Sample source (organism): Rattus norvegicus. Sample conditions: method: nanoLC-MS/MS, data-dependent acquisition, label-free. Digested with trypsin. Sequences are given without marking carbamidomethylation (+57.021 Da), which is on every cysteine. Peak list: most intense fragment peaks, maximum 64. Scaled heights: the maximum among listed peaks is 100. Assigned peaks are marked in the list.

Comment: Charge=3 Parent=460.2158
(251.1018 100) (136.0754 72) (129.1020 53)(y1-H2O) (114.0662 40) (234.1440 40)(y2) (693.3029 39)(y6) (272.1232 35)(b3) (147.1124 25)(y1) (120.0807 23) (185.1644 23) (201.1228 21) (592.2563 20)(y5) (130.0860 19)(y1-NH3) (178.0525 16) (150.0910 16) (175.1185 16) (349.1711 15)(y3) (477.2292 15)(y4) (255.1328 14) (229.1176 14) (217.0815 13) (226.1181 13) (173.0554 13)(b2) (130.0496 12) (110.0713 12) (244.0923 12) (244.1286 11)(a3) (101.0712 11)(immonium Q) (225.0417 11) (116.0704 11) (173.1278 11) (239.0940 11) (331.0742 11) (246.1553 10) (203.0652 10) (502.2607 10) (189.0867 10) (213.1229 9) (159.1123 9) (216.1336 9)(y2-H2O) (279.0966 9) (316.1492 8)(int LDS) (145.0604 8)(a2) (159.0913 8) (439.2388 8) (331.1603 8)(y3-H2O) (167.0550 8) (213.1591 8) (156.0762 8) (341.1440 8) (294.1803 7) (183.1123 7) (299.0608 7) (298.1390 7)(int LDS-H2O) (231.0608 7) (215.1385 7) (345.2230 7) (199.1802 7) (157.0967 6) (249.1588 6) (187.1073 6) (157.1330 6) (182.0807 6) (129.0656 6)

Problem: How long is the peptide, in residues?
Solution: Number of residues: 13.

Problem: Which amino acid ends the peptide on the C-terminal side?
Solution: Lysine (K)

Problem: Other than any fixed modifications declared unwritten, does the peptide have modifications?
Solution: Negative.

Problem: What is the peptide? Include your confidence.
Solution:
* DGVLDSVTDQDSK [99%]

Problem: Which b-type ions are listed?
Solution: b2 and b3.